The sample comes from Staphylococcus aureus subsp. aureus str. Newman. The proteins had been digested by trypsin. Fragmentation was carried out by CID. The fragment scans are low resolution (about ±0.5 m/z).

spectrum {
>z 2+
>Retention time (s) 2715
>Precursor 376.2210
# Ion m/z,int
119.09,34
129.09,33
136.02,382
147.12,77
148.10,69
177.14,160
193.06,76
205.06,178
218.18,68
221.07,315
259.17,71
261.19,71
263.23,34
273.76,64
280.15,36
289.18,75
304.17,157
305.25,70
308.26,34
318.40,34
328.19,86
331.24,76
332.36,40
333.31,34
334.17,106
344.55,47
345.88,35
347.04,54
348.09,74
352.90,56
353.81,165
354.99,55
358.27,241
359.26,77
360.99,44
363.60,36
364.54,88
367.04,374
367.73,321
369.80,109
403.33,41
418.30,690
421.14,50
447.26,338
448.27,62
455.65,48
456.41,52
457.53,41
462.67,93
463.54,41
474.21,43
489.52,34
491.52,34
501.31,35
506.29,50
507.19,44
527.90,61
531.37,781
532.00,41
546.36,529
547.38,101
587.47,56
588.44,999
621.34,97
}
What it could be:
* YGISIAK, 0.99
PTMs: none
Elemental formula: C35H58N8O10
Calculated monoisotopic mass: 750.4276 Da
Matched intensity: 43%
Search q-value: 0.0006
Observed mass: 750.427 Da
Matched peaks: 588.44 -> y6, 531.37 -> y5, 418.30 -> y4, 367.04 -> precursor-18^2, 221.07 -> b2, 334.17 -> b3, 147.12 -> y1, 193.06 -> a2, 331.24 -> y3, 218.18 -> y2, 421.14 -> b4, 129.09 -> y1-18